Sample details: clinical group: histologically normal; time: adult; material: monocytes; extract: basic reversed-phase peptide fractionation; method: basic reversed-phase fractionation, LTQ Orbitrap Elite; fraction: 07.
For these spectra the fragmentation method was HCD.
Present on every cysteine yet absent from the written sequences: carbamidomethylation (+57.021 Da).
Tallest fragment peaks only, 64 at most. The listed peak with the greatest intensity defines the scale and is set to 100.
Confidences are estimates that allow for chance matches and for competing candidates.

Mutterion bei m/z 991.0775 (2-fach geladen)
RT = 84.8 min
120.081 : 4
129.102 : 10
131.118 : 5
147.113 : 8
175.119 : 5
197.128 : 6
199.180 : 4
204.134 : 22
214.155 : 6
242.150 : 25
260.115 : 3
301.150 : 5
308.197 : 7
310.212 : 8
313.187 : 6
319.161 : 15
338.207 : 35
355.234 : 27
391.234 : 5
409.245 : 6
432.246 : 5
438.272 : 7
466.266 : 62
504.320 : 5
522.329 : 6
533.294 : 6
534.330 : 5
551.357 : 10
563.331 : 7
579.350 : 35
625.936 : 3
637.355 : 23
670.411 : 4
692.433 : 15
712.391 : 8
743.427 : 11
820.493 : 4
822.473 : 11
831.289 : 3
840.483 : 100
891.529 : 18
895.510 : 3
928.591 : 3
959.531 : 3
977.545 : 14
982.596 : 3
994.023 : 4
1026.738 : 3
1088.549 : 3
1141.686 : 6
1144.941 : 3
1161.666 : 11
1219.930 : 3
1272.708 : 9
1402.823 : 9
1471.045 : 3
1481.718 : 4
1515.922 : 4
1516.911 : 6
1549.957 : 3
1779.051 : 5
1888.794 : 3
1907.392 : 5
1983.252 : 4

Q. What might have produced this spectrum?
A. (pyro)-QLLQILQALHPPLTIDGK [confident]

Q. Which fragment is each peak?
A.
* 840.483 = y8
* 466.266 = b4
* 338.207 = b3
* 579.350 = b5
* 355.234 = internal LLQ
* 242.150 = internal LQ
* 637.355 = internal PPLTID
* 204.134 = y2
* 891.529 = b8
* 319.161 = y3
* 692.433 = b6
* 977.545 = y9
* 1161.666 = y11
* 743.427 = y7
* 822.473 = y15++
* 129.102 = y1-H2O
* 551.357 = a5
* 147.113 = y1
* 310.212 = a3
* 438.272 = a4
* 308.197 = internal PPL
* 313.187 = internal LQA
* 533.294 = y5
* 409.245 = internal PPLT
* 522.329 = internal PPLTI
* 197.128 = a2
* 214.155 = internal LQ-CO
* 301.150 = y3-H2O
* 432.246 = y4
* 820.493 = b7
* 959.531 = y9-H2O

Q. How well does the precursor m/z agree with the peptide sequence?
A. A theoretical m/z of 991.0777 puts the error at -0.2 ppm.

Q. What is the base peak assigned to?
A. m/z: 840.483 | Ion: y8 | Description: the last 8 residues (PPLTIDGK), charge 1+